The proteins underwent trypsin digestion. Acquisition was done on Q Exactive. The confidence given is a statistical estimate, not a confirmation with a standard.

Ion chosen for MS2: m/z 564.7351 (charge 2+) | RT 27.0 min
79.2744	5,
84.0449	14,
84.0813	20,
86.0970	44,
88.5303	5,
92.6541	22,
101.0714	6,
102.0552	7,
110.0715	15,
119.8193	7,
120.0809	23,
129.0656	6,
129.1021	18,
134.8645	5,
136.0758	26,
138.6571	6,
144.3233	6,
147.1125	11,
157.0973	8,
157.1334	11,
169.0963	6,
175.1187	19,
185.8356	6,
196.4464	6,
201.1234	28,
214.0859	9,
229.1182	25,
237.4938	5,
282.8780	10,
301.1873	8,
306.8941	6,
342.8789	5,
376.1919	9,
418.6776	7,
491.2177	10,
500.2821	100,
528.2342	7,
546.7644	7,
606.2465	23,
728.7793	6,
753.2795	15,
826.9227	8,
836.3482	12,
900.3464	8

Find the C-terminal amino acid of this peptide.
R, arginine.

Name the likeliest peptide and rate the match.
VEFM(ox)DDSNR 99%

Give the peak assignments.
m/z 201.1234: a2
m/z 229.1182: b2
m/z 120.0809: immonium F
m/z 606.2465: y5
m/z 175.1187: y1
m/z 753.2795: b6
m/z 84.0449: immonium E-H2O
m/z 836.3482: y7-CH4SO
m/z 491.2177: y4
m/z 376.1919: b3
m/z 900.3464: y7
m/z 102.0552: immonium E

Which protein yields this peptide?
Small ribosomal subunit protein eS28 (RPS28, A0A671TY77), residues 32 to 40.

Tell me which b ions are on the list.
b2, b3 and b6.

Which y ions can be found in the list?
y1, y4, y5 and y7.